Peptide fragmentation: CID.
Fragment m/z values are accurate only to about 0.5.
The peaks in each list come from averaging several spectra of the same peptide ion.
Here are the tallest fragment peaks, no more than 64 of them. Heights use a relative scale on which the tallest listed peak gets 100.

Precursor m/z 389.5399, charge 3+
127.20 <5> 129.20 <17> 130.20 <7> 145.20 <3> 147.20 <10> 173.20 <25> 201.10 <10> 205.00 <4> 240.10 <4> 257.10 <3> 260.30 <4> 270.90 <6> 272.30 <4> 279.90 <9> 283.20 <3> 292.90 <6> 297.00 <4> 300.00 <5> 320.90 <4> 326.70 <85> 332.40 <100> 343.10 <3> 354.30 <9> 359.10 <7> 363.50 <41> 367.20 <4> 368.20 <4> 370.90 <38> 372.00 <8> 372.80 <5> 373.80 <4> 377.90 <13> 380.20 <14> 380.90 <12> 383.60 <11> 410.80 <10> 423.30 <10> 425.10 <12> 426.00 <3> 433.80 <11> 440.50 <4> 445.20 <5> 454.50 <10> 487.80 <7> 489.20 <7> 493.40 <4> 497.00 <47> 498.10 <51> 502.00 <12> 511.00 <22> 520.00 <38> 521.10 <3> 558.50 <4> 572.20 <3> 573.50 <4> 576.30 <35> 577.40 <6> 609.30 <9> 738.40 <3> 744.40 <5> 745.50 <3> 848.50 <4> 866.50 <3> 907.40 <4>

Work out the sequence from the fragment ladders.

The neutral mass is 1165.598 Da for the 3+ precursor at m/z 389.5399.

The y-ion series, read from the C-terminus, with a start of 19.018 (water plus a proton):
y1 147.20: +128.18 = K/Q
y2 260.30: +113.10 = L/I
y3 423.30: +163.00 = Y
y(n) 609.30: +186.00 = possibly W, or A + D, or E + G, or S + V
y(n) 738.40: +129.10 = E
y(n) 866.50: +128.10 = K/Q
What is left from the last y ion to MH+: 300.11 = possibly H + Y, or N + W

Series: b; read from: N-terminus; start: a proton (1.007):
b2 173.20: +172.19 = possibly A + T, or D + G
b(n) 558.50: +385.30 = a stretch that the mass alone does not identify
b(n) 744.40: +185.90 = possibly W, or A + D, or E + G, or S + V
b(n) 907.40: +163.00 = Y
Spacing between the final b ion and MH+ minus water: 241.19 = possibly K/Q + L/I

Joining the ladders at b 173.20 and y 866.50: 127.91 = K/Q

Partial sequence: (172.19 Da)(K/Q)(K/Q)E(185.90 Da)YL(K/Q). Any L could be I.

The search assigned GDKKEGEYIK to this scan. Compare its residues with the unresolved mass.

GD weighs 172.048, for the gap of 172.19.
GE weighs 186.064, for the gap of 185.90.
The peptide's calculated mass is 1165.598 Da.

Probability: 0.99
Ions assigned:
129.20 → y1-H2O+
145.20 → a2+
147.20 → y1+
173.20 → b2+
260.30 → y2+
279.90 → b5++
283.20 → b3-H2O+
332.40 → y8+++
370.90 → y9+++
383.60 → parent-H2O+++
423.30 → y3+
433.80 → y7++
454.50 → b8++
498.10 → y8++
502.00 → b9-H2O++
511.00 → b9++
558.50 → b5+
609.30 → y5+
738.40 → y6+
744.40 → b7+
745.50 → b7+ iso1
866.50 → y7+
907.40 → b8+